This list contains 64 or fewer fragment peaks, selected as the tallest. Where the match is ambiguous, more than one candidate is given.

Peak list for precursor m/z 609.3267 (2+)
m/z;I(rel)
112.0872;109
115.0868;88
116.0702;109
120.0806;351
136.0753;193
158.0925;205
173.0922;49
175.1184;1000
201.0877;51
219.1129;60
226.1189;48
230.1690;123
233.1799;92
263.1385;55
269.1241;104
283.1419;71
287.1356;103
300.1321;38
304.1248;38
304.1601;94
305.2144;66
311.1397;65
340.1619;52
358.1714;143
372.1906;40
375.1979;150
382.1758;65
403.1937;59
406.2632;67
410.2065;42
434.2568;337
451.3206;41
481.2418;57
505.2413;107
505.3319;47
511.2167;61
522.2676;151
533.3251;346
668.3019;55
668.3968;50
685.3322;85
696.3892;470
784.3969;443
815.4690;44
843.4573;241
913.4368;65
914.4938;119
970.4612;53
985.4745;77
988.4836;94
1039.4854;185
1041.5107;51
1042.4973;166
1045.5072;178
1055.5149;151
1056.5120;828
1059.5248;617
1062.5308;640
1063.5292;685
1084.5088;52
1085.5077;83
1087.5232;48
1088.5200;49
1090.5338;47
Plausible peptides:
  [TMTpro]-EVYFAER | secure, 99%
Elemental formula: C50[13C]7H85N11[15N]2O16; Share of listed intensity explained: 53%; Cleavages seen: 6 of 6; Organism: Homo sapiens
Fragment annotation:
- 175.1184: y1
- 304.1601: y2
- 375.1979: y3
- 522.2676: y4
- 685.3322: y5
- 784.3969: y6
- 434.2568: b1
- 533.3251: b2
- 696.3892: b3
- 843.4573: b4
- 914.4938: b5
- 158.0925: y1-NH3
- 287.1356: y2-NH3
- 358.1714: y3-NH3
- 505.2413: y4-NH3
- 668.3019: y5-NH3
- 406.2632: a1
- 505.3319: a2
- 668.3968: a3
- 173.0922: int(AE-CO)
- 201.0877: int(AE)
- 219.1129: int(FA)
- 263.1385: int(VY)
- 283.1419: int(YF-CO)
- 311.1397: int(YF)
- 382.1758: int(YFA)
- 410.2065: int(VYF)
- 481.2418: int(VYFA)
- 511.2167: int(YFAE)
- 112.0872: imm. R-NH3
- 120.0806: imm. F
- 136.0753: imm. Y
- 305.2144: whole tag

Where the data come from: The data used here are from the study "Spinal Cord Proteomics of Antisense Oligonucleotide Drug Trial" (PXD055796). The specimen is from Homo sapiens. Digestion protease: trypsin. Fragmentation: HCD; instrument: Orbitrap Astral.